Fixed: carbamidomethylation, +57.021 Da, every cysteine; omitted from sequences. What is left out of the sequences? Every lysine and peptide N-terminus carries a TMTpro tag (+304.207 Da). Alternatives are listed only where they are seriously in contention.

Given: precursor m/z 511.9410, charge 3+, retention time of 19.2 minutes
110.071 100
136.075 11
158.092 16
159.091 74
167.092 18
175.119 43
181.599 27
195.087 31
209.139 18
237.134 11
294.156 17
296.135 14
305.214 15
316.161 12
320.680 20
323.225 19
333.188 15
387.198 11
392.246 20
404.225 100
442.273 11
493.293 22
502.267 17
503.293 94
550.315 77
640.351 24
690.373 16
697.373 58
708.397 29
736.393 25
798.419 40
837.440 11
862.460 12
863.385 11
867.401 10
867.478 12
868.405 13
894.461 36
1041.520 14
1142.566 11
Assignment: STGWTGHVAGTR, high, 99%
Modifications: only the fixed ones | Calculated mass: 1532.8020 Da | Precursor mass error: -0.6 ppm | Matched intensity: 86% | From protein: Nicotinate-nucleotide pyrophosphorylase [carboxylating] (Qprt, Q91X91) | Position in protein: 127-138 | Observed mass: 1532.801 Da | Stretches of unproven order: G10-T11
Assigned peaks:
404.23,y4
110.07,H immonium
503.29,y5
550.32,b3
159.09,W immonium
697.37,y7
175.12,y1
798.42,y8
894.46,b6
195.09,GH internal
708.40,a4
736.39,b4
640.35,y6
493.29,b2
392.25,b1
320.68,y6²⁺
167.09,GH-CO internal
209.14,HV-CO internal
294.16,GHV internal
158.09,y1-NH3
333.19,y3
305.21,intact tag
296.14,TGH internal
1041.52,y10
316.16,y3-NH3
837.44,b5
387.20,y4-NH3
237.13,HV internal
1142.57,y11

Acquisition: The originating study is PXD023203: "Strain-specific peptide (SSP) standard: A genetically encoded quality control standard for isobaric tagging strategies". Taxon: Mus musculus. Experimental condition: material: liver; mixed channels: liver from 8 mouse strains (129S1/SvImJ, A/J, C57BL/6J, CAST/EiJ, NOD/ShiLtJ, NZO/HlLtJ, PWK/PhJ, WSB/EiJ). The protease used was trypsin. Instrument: Orbitrap Eclipse (fragmentation by HCD).